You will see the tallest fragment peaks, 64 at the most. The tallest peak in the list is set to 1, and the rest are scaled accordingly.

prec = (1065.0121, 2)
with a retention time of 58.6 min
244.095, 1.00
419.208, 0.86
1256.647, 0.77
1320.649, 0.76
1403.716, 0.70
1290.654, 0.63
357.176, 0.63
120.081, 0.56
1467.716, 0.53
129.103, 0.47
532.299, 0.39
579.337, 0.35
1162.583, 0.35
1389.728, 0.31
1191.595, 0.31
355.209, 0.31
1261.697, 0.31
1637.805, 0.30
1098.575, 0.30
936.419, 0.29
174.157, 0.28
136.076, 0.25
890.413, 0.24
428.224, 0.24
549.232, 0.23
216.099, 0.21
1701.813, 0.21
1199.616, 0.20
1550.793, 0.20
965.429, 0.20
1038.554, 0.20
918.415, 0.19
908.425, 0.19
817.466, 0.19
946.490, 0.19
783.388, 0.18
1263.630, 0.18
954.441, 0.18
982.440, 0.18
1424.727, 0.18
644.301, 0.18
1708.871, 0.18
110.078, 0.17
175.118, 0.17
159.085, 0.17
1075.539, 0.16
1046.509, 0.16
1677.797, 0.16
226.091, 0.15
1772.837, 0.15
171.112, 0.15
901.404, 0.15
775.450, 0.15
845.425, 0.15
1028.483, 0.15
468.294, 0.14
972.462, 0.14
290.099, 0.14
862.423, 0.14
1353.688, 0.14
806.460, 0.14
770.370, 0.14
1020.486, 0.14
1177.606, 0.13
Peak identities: 120.081 [F immonium], 175.118 [y1], 216.099 [a2], 244.095 [b2], 355.209 [y3-CH4SO], 357.176 [b3], 419.208 [y3], 468.294 [y4-CH4SO], 532.299 [y4], 644.301 [b6-H2O], 817.466 [y7], 946.490 [y8], 1075.539 [y9], 1098.575 [y10-CH4SO], 1162.583 [y10], 1256.647 [y12-CH4SO], 1263.630 [y11], 1320.649 [y12], 1403.716 [y13-CH4SO], 1467.716 [y13], 1550.793 [y14-CH4SO], 1701.813 [y15], 1772.837 [y16]
Call: NEIASFFGTSEESVVLPM[Oxidation]R, 0.99
PTMs: oxidation on M18; Calculated monoisotopic mass: 2128.0147 Da; Precursor error: -2.4 ppm; Matched intensity: 51%; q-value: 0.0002

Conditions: The proteins had been digested by trypsin.